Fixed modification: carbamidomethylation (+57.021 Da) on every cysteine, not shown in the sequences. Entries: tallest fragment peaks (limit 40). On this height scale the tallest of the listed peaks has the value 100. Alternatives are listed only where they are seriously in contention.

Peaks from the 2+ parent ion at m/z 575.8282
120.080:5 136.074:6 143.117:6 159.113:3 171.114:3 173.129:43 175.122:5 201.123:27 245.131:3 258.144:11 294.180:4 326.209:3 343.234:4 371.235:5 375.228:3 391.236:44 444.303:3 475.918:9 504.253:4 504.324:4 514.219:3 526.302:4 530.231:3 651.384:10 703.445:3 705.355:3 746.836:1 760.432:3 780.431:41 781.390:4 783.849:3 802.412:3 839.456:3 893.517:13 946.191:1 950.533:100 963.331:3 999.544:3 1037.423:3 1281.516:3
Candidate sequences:
  SLGIEFIPFK: very high
Molecular formula: C57H87N11O14; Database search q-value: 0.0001; Organism: Actinidia chinensis; Order taken from the database: S1-L2, F9-K10
Annotated peaks: 950.533 -> y8, 391.236 -> y3, 173.129 -> a2, 780.431 -> y6, 201.123 -> b2, 893.517 -> y7, 258.144 -> b3, 651.384 -> y5, 143.117 -> int LG-CO, 120.080 -> Imm-F, 371.235 -> b4, 294.180 -> y2, 343.234 -> a4, 504.324 -> y4, 171.114 -> int LG, 245.131 -> int PF, 760.432 -> b7, 839.456 -> b8-H2O

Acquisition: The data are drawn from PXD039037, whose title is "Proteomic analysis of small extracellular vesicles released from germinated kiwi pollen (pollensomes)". Organism of origin: Actinidia chinensis. Experimental condition: material: extracellular vesicles from pollen; treatment: germinated pollen; medium: germination medium (10% sucrose, boric acid, calcium nitrate). Digest: trypsin. What were the spectra measured on? TripleTOF 6600.